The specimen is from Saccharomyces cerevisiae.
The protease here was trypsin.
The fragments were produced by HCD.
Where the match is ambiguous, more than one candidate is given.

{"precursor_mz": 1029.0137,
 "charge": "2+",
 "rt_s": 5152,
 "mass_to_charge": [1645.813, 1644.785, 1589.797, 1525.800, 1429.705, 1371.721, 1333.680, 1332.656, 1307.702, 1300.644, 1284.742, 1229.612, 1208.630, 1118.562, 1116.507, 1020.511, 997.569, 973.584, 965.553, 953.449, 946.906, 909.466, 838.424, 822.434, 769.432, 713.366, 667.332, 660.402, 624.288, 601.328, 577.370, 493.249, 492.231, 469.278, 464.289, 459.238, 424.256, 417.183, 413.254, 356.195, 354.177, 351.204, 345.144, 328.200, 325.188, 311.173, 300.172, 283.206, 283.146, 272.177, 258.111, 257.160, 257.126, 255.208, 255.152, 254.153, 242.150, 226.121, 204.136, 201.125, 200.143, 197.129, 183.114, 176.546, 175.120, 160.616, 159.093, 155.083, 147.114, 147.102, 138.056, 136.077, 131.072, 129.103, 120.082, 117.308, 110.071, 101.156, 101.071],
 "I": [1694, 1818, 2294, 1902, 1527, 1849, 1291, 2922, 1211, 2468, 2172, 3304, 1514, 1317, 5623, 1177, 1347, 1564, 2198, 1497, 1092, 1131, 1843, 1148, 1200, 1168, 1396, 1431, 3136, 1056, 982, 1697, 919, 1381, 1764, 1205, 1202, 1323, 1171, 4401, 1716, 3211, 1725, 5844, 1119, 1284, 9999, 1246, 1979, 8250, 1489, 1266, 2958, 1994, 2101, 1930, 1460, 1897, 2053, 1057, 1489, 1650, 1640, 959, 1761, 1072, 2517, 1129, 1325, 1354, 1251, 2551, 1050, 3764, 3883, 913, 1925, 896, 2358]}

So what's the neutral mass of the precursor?
First m/z − 1.00728, then × 2: 2056.013 Da.

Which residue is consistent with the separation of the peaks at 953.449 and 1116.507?
The gap comes to 163.058. The residue that fits is tyrosine (Y), residue mass 163.063.

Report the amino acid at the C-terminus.
Lysine, symbol K.

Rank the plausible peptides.
- WLISQEAIYDTIMNMTK (prob. 99%)

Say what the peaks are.
147.114 -> y1, 493.249 -> y4, 624.288 -> y5, 838.424 -> y7, 953.449 -> y8, 1116.507 -> y9, 1229.612 -> y10, 1300.644 -> y11, 1429.705 -> y12, 1644.785 -> y14, 300.172 -> b2, 413.254 -> b3, 129.103 -> y1-H2O, 272.177 -> a2, 1020.511 -> precursor-NH3++, 345.144 -> internal SQE, 101.071 -> Q immonium, 136.077 -> Y immonium, 159.093 -> W immonium

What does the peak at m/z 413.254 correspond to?
The peak at m/z 413.254 is the ion b3, which here means the first 3 residues (WLI), charge 1+.